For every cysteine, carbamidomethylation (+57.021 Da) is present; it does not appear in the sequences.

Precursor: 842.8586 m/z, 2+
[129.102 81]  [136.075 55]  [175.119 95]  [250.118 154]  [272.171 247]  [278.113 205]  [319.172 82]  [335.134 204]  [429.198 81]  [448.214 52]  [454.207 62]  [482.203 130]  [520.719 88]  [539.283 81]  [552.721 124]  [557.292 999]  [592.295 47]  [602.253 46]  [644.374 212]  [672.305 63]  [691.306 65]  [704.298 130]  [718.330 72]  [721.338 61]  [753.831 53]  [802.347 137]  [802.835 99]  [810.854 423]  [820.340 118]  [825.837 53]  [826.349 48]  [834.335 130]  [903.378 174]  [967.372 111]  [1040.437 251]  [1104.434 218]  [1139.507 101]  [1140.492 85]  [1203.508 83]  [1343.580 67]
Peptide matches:
  NYGFVHM[+15.9949]ENEESGR | 99%
Chemical formula: C70H101N21O26S
Precursor mass error: +4.7 ppm
Share of listed intensity explained: 58%
Bonds covered: 10 of 13
Neutral mass: 1683.703 Da
Order taken from the database: N1-Y2, N9-E10, S12-G13
Peak annotations:
136.08 → immonium Y
175.12 → y1
250.12 → a2
278.11 → b2
319.17 → y3
335.13 → b3
448.21 → y4
454.21 → a4
482.20 → b4
520.72 → y9-64^2+
552.72 → y9^2+
602.25 → y10^2+
672.31 → y12-64^2+
691.31 → y6
704.30 → y12^2+
718.33 → b6
810.85 → p-64^2+
820.34 → y7
834.34 → p-17^2+
903.38 → y8-64
967.37 → y8
1040.44 → y9-64
1104.43 → y9
1139.51 → y10-64
1203.51 → y10

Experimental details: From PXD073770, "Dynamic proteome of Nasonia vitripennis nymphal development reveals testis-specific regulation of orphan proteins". The biological source of the sample is Nasonia vitripennis. Protease: trypsin. These spectra were measured on Q Exactive HF.